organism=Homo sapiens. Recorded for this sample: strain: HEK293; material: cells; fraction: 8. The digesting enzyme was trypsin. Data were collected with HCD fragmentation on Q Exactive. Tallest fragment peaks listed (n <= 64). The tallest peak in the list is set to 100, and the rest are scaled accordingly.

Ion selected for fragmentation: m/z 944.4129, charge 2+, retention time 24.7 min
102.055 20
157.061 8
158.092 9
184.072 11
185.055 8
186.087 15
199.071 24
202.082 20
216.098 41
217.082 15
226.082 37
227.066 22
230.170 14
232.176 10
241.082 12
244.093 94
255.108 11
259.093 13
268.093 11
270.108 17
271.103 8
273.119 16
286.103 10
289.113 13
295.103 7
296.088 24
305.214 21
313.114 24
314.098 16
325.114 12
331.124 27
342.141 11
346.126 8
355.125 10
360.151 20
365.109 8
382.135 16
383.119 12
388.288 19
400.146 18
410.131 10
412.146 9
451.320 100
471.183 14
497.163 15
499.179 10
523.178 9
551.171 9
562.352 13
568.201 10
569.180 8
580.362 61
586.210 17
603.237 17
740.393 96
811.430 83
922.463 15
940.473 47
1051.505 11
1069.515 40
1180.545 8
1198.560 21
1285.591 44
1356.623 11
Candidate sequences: {"NESSNASEEEAC[Carbamidomethyl]EK[TMTpro]": "99%"}
Error: -0.6 ppm
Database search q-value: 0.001
Order taken from the database: N1-E2, S4-N5
Fragment assignments: {"102.06": "immonium E", "158.09": "int NA-CO", "184.07": "int SN-H2O", "186.09": "int NA", "199.07": "int ES-H2O", "202.08": "int SN", "216.10": "a2", "217.08": "int ES", "226.08": "b2-H2O", "227.07": "b2-NH3", "241.08": "int EE-H2O", "244.09": "b2", "255.11": "int SNA-H2O", "259.09": "int EE", "271.10": "int SSN-H2O", "273.12": "int SNA", "289.11": "int SSN", "305.21": "intact tag", "313.11": "b3-H2O", "314.10": "b3-NH3", "331.12": "b3", "346.13": "int SEE", "360.15": "int SSNA", "400.15": "b4-H2O", "451.32": "y1", "562.35": "y2-H2O", "580.36": "y2", "586.21": "b6-NH3", "603.24": "b6", "740.39": "y3", "811.43": "y4", "922.46": "y5-H2O", "940.47": "y5", "1051.51": "y6-H2O", "1069.52": "y6", "1180.55": "y7-H2O", "1198.56": "y7", "1285.59": "y8", "1356.62": "y9"}